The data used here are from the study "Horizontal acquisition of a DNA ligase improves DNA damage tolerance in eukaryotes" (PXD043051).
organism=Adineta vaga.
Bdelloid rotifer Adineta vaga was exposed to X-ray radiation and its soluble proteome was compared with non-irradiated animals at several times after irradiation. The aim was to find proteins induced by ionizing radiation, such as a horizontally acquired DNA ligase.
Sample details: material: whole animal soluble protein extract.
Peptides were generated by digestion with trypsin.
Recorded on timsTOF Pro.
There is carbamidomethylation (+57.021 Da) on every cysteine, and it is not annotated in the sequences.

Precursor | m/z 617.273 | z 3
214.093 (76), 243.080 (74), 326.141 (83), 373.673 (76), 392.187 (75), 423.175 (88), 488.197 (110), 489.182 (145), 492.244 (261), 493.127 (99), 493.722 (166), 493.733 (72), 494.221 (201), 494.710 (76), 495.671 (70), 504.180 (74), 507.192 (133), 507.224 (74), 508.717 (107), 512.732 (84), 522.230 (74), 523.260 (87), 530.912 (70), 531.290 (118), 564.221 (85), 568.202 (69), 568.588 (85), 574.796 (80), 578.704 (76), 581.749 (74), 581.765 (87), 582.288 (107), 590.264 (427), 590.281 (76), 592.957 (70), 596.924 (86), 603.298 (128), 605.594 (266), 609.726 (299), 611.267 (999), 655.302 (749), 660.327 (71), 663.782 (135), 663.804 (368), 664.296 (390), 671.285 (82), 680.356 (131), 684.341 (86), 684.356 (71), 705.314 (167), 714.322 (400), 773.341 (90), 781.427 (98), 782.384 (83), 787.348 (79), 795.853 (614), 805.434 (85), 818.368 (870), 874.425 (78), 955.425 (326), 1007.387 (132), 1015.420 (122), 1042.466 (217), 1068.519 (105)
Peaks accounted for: 492.244 (y(4)), 655.302 (y(5) +Y), 818.368 (y(6) +Y), 955.425 (y(7) +H), 1042.466 (y(8) +S), 590.264 (y(9)(2+) +H), 663.804 (y(10)(2+) +F), 714.322 (y(11)(2+) +T), 795.853 (y(12)(2+) +Y), 423.175 (b(3) +QMY), 671.285 (b(5) +TF), 512.732 (y(8)-H2O(2+)), 581.749 (y(9)-NH3(2+)), 705.314 (y(11)-H2O(2+)), 787.348 (y(12)-NH3(2+)), 243.080 (b(2)-NH3), 507.192 (b(4)-NH3), 1015.420 (b(8)-NH3), 611.267 (parent-H2O(3+))
Peptide: QMYTFHSHYYTSER (high, 99%)
PTMs: none | Protein match: Ubiquinol cytochrome c reductase (B3G4T7) | Protein positions: 116-129 | Observed mass: 1848.797 Da | Stretches of unproven order: Q1-M2, T11-R14